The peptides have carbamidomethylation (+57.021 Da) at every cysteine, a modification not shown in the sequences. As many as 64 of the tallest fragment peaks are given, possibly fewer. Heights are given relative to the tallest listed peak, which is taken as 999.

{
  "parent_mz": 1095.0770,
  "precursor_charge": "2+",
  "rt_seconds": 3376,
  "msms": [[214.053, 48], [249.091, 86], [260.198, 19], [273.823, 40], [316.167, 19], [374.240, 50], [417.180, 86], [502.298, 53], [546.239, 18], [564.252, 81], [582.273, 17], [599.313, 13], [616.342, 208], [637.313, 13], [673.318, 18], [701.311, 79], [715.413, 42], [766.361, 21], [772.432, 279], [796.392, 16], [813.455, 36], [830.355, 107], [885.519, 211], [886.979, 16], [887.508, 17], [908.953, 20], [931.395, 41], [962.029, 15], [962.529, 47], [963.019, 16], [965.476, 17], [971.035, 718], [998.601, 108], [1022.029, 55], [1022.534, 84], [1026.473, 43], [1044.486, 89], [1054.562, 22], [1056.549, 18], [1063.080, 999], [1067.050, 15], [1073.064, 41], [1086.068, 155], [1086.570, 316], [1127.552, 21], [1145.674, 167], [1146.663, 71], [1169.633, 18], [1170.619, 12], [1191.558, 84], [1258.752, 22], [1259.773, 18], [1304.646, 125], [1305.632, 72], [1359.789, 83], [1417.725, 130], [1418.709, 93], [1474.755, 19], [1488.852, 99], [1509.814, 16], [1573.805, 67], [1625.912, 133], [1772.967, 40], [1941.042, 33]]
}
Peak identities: b2 at 249.091, y2 at 260.198, internal PAF at 316.167, y3 at 374.240, b4 at 417.180, y4 at 502.298, b5-H2O at 546.239, b5 at 564.252, internal PAFHE at 582.273, y5-NH3 at 599.313, y5 at 616.342, b6-CH4SO at 637.313, a6 at 673.318, b6 at 701.311, y6 at 715.413, y7 at 772.432, y14(2+) at 813.455, b7 at 830.355, y8 at 885.519, y15(2+) at 886.979, b8 at 931.395, y17-H2O(2+) at 962.029, y17-NH3(2+) at 962.529, b17(2+) at 965.476, y17(2+) at 971.035, y9 at 998.601, b18(2+) at 1022.029, b18(2+) iso1 at 1022.534, b9-H2O at 1026.473, b9 at 1044.486, parent-CH4SO(2+) at 1063.080, parent-H2O(2+) at 1086.068, parent-NH3(2+) at 1086.570, b10-CH4SO at 1127.552, y10 at 1145.674, b10 at 1191.558, y11 at 1258.752, b11 at 1304.646, y12 at 1359.789, b12 at 1417.725, b13 at 1474.755, y13 at 1488.852, b14-CH4SO at 1509.814, b14 at 1573.805, y14 at 1625.912, y15 at 1772.967, y17 at 1941.042
Proposed peptide: TM[Oxidation]PAFHETLFILGVNQNLK - secure, 99%
Calculated mass: 2188.1351 Da
Precursor error: +2.0 ppm
Backbone bonds with an ion: 16 of 18
Organism: Homo sapiens
Measured neutral mass: 2188.139 Da
Residues the ladder does not order: T1-M2, P3-A4

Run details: Sample origin: Homo sapiens. Acquired with HCD fragmentation.